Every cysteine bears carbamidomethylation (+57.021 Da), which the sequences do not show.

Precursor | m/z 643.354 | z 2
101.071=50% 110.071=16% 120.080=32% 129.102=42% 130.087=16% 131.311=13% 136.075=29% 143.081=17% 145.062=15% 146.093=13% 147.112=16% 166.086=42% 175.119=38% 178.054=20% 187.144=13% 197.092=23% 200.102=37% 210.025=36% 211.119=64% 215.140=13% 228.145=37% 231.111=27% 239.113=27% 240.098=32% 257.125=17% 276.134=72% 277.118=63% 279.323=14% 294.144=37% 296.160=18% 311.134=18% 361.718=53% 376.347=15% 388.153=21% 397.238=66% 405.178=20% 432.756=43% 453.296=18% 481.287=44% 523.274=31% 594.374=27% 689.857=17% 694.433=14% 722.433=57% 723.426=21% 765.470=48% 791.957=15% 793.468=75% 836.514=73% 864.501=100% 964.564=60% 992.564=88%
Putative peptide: ARPGVLQAAQQF
Reliability: 99%
PTMs: none; Theoretical neutral mass: 1284.6939 Da; Matched intensity: 69%; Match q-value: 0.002; Observed mass: 1284.693 Da
Peak annotations: imm. Q at 101.071, imm. F at 120.080, int. AA at 143.081, y1 at 166.086, int. QA at 200.102, b2-NH3 at 211.119, b2 at 228.145, int. QQ at 257.125, y2-H2O at 276.134, y2-NH3 at 277.118, y2 at 294.144, b7^2 at 361.718, b8^2 at 397.238, y3-NH3 at 405.178, b9^2 at 432.756, a5 at 453.296, b5 at 481.287, b6 at 594.374, a7 at 694.433, b7 at 722.433, a8 at 765.470, b8 at 793.468, a9 at 836.514, b9 at 864.501, a10 at 964.564, b10 at 992.564

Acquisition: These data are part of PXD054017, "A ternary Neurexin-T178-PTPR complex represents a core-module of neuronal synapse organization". Species listed for the study: Mus musculus and Rattus norvegicus. Sample details: genotype: T178B knockdown (shRNA); treatment: affinity purification with anti-PTPRS; method: Q Exactive HF-X, HCD top25. Digestion: trypsin.